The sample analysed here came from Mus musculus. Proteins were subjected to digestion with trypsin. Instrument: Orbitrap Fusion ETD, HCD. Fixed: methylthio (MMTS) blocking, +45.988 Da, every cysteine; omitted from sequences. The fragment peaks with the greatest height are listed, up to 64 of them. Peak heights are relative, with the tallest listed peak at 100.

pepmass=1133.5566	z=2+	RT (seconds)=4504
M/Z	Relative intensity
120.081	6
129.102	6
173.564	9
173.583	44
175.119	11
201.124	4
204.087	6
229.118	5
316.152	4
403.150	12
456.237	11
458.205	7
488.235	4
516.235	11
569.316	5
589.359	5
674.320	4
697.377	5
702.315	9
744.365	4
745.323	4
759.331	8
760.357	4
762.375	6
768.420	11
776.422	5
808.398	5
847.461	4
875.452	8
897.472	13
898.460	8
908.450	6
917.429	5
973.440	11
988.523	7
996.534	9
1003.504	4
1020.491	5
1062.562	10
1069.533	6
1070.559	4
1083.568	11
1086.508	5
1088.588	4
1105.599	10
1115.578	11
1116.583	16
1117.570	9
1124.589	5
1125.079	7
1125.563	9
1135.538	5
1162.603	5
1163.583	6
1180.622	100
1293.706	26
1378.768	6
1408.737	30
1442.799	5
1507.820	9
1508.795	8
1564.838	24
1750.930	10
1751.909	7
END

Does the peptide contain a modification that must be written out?
No, none.

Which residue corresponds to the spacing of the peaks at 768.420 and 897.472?
Observed difference: 129.052. Matching residue: glutamate (E). Residue mass: 129.043.

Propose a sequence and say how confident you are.
IDSAEWGVDLPSVEAQLGSHR
Est. probability: 99%

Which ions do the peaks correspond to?
* 175.119 = y1
* 201.124 = a2
* 229.118 = b2
* 316.152 = b3
* 403.150 = int DSAE
* 456.237 = y4
* 458.205 = int WGVD
* 516.235 = b5
* 569.316 = y5
* 674.320 = a6
* 697.377 = y6
* 702.315 = b6
* 759.331 = b7
* 768.420 = y7
* 897.472 = y8
* 973.440 = b9
* 996.534 = y9
* 1083.568 = y10
* 1086.508 = b10
* 1125.079 = prec-NH3^2+
* 1162.603 = y11-H2O
* 1163.583 = y11-NH3
* 1180.622 = y11
* 1293.706 = y12
* 1408.737 = y13
* 1507.820 = y14
* 1564.838 = y15
* 1750.930 = y16